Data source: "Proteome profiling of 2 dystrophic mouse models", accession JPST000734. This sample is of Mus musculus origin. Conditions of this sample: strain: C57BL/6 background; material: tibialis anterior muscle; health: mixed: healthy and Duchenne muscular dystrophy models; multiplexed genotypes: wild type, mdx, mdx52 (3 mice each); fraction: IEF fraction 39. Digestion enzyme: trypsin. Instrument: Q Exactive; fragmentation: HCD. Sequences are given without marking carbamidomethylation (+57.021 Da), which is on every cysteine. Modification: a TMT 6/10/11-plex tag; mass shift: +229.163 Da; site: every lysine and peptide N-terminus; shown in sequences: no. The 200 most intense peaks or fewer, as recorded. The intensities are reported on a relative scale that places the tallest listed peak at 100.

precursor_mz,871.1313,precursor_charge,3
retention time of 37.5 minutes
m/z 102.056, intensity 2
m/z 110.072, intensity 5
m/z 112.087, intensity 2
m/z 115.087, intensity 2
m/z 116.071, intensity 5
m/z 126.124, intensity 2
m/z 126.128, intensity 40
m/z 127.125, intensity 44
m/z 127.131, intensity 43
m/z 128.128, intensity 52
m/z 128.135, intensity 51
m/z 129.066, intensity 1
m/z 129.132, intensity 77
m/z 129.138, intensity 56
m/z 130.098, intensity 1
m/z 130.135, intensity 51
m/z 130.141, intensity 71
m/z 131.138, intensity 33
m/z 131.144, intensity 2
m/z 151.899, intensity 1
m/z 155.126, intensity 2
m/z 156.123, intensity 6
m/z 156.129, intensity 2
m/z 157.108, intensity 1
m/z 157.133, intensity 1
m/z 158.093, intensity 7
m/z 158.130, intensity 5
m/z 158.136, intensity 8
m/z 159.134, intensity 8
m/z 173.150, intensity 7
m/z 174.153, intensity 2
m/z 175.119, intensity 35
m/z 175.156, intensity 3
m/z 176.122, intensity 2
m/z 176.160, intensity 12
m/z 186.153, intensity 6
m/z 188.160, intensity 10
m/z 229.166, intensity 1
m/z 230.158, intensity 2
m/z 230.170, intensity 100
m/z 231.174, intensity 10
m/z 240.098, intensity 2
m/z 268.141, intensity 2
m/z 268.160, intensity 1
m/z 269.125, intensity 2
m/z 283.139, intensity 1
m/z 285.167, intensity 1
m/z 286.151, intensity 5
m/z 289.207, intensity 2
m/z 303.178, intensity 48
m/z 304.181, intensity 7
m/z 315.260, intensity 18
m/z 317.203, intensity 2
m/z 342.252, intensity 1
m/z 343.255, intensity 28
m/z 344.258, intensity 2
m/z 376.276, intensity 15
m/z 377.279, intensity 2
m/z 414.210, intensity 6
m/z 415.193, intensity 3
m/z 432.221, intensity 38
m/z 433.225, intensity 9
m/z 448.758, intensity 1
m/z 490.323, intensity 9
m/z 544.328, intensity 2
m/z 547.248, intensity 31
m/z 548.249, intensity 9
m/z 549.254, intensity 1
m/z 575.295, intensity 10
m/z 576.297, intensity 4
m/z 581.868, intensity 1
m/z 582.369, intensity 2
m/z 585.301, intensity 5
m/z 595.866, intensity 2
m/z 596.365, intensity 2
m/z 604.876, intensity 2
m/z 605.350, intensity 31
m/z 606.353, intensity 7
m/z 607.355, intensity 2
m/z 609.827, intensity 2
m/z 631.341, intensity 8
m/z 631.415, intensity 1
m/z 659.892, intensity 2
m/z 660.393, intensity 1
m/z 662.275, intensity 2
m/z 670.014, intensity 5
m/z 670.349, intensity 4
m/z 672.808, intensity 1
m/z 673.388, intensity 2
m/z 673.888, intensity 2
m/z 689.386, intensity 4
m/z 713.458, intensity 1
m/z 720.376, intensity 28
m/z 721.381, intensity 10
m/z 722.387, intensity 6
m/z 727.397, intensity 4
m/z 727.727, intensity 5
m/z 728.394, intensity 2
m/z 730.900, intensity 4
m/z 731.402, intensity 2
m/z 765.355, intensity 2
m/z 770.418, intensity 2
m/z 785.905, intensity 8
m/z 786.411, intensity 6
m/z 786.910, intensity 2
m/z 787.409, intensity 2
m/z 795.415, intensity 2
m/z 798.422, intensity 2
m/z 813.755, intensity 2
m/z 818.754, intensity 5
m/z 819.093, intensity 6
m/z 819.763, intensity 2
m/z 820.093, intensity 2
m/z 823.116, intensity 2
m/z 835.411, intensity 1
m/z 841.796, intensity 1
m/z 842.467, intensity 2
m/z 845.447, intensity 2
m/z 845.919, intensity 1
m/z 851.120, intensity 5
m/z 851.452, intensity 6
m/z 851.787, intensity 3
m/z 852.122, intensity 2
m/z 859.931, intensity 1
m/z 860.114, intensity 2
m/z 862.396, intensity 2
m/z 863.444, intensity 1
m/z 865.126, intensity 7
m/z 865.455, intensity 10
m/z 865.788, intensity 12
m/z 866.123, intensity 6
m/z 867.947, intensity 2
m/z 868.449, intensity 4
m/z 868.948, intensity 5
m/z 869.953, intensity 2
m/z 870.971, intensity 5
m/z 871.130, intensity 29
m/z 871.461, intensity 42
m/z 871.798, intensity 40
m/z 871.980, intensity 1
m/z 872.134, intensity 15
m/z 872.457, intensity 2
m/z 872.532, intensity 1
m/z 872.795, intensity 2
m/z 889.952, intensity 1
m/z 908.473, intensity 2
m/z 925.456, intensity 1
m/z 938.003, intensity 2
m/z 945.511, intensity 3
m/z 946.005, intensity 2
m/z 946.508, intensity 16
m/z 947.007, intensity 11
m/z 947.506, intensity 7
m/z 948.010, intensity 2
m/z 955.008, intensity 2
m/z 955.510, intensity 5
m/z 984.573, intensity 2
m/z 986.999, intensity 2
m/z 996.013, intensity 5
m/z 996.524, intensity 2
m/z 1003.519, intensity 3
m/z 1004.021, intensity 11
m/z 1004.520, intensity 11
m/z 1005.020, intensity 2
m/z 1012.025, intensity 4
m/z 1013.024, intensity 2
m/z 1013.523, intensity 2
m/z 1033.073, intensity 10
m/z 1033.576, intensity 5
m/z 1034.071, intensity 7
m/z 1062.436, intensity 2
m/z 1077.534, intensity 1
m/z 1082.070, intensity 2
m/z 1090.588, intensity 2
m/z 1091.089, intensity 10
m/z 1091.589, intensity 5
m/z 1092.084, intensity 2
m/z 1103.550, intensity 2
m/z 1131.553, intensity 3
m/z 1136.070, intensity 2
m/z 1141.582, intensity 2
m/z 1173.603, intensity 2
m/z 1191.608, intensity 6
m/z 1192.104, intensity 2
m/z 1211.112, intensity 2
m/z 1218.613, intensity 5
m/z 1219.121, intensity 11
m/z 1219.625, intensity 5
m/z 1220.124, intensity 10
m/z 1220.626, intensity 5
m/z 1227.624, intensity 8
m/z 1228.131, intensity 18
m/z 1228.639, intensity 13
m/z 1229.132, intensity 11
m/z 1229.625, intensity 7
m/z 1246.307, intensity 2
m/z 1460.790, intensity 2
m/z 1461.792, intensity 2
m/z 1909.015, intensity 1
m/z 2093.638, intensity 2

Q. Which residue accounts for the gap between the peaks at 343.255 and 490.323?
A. Observed difference: 147.068. Matching residue: phenylalanine (F). Residue mass: 147.068.

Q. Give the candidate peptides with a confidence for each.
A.
* LFDDKLQNCKDDEQR 0.99

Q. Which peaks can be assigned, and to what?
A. Imm-E at 102.06; Imm-R-NH3 at 112.09; tag reporter at 126.12; tag reporter at 126.13; tag reporter at 127.13; tag reporter at 127.13; tag reporter at 128.13; tag reporter at 128.14; tag reporter at 129.13; tag reporter at 129.14; tag reporter at 130.14; tag reporter at 130.14; tag reporter at 131.14; tag reporter at 131.14; y1-H2O at 157.11; y1-NH3 at 158.09; y1 at 175.12; y1 M+1 at 176.12; tag ion at 230.17; tag ion M+1 at 231.17; y2-H2O at 285.17; y2-NH3 at 286.15; y2 at 303.18; y2 M+1 at 304.18; a1 at 315.26; b1 at 343.26; b1 M+1 at 344.26; y3-H2O at 414.21; y3-NH3 at 415.19; y3 at 432.22; y3 M+1 at 433.23; b2 at 490.32; y4 at 547.25; y4 M+1 at 548.25; y4 M+2 at 549.25; b6 2+ at 595.87; b6 2+ M+1 at 596.37; b3 at 605.35; b3 M+1 at 606.35; b3 M+2 at 607.36; b7 2+ at 659.89; b7 2+ M+1 at 660.39; y5 at 662.28; b4 at 720.38; b4 M+1 at 721.38; b4 M+2 at 722.39; parent-H2O 3+ at 865.13; parent-H2O 3+ M+1 at 865.46; parent-H2O 3+ M+2 at 865.79; parent-H2O 3+ M+3 at 866.12; parent 3+ at 871.13; parent 3+ M+1 at 871.46; parent 3+ M+2 at 871.80; parent 3+ M+3 at 872.13; y11-NH3 2+ at 938.00; y11 2+ at 946.51; y11 2+ M+1 at 947.01; y11 2+ M+2 at 947.51; y11 2+ M+3 at 948.01; y12 2+ at 1004.02; y12 2+ M+1 at 1004.52; y12 2+ M+2 at 1005.02; b11 2+ at 1033.07; b11 2+ M+1 at 1033.58; b11 2+ M+2 at 1034.07; b12-NH3 2+ at 1082.07; b12 2+ at 1090.59

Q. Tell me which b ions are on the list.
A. b1, b2, b3, b4, b6, b7, b11 and b12.

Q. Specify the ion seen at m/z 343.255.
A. m/z 343.255: b1, the first residue (L), charge 1+.

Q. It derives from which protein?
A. Oxysterol-binding protein-related protein 9 (Osbpl9, A2A8Z1), residues 139 to 153.

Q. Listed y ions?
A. y1, y2, y3, y4, y5, y11 and y12.